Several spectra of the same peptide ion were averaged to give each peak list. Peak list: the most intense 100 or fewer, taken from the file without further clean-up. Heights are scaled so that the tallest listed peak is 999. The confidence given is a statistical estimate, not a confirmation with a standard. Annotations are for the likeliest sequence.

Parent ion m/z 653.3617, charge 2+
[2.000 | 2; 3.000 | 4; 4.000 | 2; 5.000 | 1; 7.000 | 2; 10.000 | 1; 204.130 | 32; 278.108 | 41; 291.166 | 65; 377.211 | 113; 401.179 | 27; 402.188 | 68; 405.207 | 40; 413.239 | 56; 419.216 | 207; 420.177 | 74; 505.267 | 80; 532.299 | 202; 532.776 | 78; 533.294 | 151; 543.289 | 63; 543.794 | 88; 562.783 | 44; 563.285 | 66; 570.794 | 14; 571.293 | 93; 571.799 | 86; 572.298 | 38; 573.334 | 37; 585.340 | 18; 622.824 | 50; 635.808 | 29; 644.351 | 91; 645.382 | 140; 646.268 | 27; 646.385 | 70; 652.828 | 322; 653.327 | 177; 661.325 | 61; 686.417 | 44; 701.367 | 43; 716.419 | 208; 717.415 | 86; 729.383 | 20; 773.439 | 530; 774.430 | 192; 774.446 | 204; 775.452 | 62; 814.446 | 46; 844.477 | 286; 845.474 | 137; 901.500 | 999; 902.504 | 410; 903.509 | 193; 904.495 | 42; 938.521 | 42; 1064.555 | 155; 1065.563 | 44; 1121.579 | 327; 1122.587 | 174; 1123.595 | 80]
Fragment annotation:
204.130 y2 +GK
291.166 y3 +S
419.216 y4 +Q
532.299 y5 +L
645.382 y6 +L
716.419 y7 +A
773.439 y8 +G
844.477 y9 +A
901.500 y10 +G
1064.555 y11 +Y
532.776 y11++
1121.579 y12 +G
405.207 b4
661.325 b8
402.188 y4-NH3
377.211 a4
644.351 precursor-H2O++
278.108 GYG internal
646.385 y6 iso1
717.415 y7 iso1
774.430 y8 iso1
774.446 y8 iso1
775.452 y8 iso2
845.474 y9 iso1
902.504 y10 iso1
903.509 y10 iso2
1065.563 y11 iso1
1122.587 y12 iso1
1123.595 y12 iso2
Peptide call: ALGYGAGALLQSGK (prob. 99%)
PTMs: none; Calculated monoisotopic mass: 1304.7089 Da; Intensity explained: 75%; Order not shown by the fragments: A1-L2, G13-K14

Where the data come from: Taxonomy: Zea mays. The spectra were recorded with CID fragmentation.